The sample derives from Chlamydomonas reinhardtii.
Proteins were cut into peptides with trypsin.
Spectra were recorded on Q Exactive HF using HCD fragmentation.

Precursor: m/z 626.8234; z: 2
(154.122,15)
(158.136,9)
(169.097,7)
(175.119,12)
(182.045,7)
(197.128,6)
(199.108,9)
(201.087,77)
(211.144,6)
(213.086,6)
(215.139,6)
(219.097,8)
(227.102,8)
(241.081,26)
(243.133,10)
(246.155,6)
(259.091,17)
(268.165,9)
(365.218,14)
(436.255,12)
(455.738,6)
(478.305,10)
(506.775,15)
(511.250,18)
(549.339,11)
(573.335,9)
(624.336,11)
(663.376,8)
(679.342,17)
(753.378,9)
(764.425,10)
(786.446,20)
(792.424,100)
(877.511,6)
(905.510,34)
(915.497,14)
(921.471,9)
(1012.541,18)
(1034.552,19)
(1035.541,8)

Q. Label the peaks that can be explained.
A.
219.097	y2
211.144	b2
478.305	b5
549.339	b6
663.376	b8
792.424	b9
905.510	b10
1034.552	b11
201.087	y2-H2O
764.425	a9
877.511	a10
169.097	internal PA
197.128	internal PV
215.139	internal EI-CO
241.081	internal EE-H2O
243.133	internal EI
259.091	internal EE
268.165	internal APV
365.218	internal PAPV
436.255	internal PAPVA
511.250	internal PVAGGE

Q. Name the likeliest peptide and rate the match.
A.
1. IPAPVAGGEIEEA (0.99)

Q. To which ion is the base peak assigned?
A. For m/z 792.424, the assignment is b9: the first 9 residues (IPAPVAGGE), charge 1+.

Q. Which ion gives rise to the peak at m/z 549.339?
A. The signal at m/z 549.339 corresponds to b6, namely the first 6 residues (IPAPVA), charge 1+.

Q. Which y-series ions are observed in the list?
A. y2.

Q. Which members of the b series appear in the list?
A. b2, b5, b6, b8, b9, b10 and b11.